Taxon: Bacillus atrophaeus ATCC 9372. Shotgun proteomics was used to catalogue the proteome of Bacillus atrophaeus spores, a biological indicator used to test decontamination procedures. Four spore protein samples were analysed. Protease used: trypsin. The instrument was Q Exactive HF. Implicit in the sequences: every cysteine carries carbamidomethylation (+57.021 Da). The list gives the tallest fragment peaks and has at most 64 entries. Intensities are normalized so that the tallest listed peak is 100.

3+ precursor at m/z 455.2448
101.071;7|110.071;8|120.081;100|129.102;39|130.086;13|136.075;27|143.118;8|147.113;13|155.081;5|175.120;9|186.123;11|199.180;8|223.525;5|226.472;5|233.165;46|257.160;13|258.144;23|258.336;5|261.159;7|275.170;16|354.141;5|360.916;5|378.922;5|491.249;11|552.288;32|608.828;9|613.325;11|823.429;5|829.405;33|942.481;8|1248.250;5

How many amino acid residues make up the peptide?
11 residues.

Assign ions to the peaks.
147.113: y1; 275.170: y2; 491.249: y4; 552.288: y9++; 608.828: y10++; 261.159: b2; 129.102: y1-H2O; 130.086: y1-NH3; 258.144: y2-NH3; 257.160: b4-NH3++; 233.165: a2; 101.071: imm Q; 120.081: imm F

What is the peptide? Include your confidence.
FIIRVEDTDQK
P(correct): 0.99

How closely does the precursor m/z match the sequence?
m/z (calc) = 455.2454; error = -1.3 ppm.

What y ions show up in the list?
y1, y2, y4, y9 and y10.